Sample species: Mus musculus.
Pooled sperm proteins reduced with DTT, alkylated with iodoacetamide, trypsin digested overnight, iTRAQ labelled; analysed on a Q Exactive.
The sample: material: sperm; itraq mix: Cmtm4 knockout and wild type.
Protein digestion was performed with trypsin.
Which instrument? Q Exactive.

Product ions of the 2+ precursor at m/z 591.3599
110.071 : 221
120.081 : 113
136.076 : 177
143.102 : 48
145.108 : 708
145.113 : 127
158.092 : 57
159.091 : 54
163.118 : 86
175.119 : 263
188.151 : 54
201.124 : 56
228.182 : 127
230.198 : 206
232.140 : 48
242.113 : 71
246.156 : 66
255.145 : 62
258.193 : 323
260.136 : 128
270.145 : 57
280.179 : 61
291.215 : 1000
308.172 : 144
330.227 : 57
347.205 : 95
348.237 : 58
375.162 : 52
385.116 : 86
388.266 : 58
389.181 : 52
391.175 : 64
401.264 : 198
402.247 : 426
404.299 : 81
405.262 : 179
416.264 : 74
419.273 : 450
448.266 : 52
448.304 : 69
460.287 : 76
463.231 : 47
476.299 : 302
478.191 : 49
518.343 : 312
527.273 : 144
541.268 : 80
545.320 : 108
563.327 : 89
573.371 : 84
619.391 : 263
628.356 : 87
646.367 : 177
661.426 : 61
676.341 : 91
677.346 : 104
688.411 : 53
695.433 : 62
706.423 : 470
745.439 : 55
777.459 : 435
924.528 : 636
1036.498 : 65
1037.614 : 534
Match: (+144.10)-LFASTVQK(+144.10) (0.99)
Mass error: -0.6 ppm | Intensity explained: 62% | Measured neutral mass: 1180.705 Da | Order taken from the database: none
What each peak is:
110.071 : 221 unassigned
120.081 : 113 imm F
136.076 : 177 unassigned
143.102 : 48 unassigned
145.108 : 708 cleaved tag
145.113 : 127 unassigned
158.092 : 57 unassigned
159.091 : 54 unassigned
163.118 : 86 unassigned
175.119 : 263 unassigned
188.151 : 54 unassigned
201.124 : 56 int TV
228.182 : 127 unassigned
230.198 : 206 a1
232.140 : 48 unassigned
242.113 : 71 unassigned
246.156 : 66 unassigned
255.145 : 62 unassigned
258.193 : 323 b1
260.136 : 128 unassigned
270.145 : 57 unassigned
280.179 : 61 unassigned
291.215 : 1000 y1
308.172 : 144 unassigned
330.227 : 57 unassigned
347.205 : 95 unassigned
348.237 : 58 unassigned
375.162 : 52 unassigned
385.116 : 86 unassigned
388.266 : 58 unassigned
389.181 : 52 unassigned
391.175 : 64 unassigned
401.264 : 198 y2-H2O
402.247 : 426 y2-NH3
404.299 : 81 unassigned
405.262 : 179 b2
416.264 : 74 unassigned
419.273 : 450 y2
448.266 : 52 unassigned
448.304 : 69 a3
460.287 : 76 unassigned
463.231 : 47 unassigned
476.299 : 302 b3
478.191 : 49 unassigned
518.343 : 312 y3
527.273 : 144 unassigned
541.268 : 80 unassigned
545.320 : 108 b4-H2O
563.327 : 89 b4
573.371 : 84 unassigned
619.391 : 263 y4
628.356 : 87 unassigned
646.367 : 177 b5-H2O
661.426 : 61 unassigned
676.341 : 91 unassigned
677.346 : 104 unassigned
688.411 : 53 y5-H2O
695.433 : 62 unassigned
706.423 : 470 y5
745.439 : 55 b6-H2O
777.459 : 435 y6
924.528 : 636 y7
1036.498 : 65 unassigned
1037.614 : 534 unassigned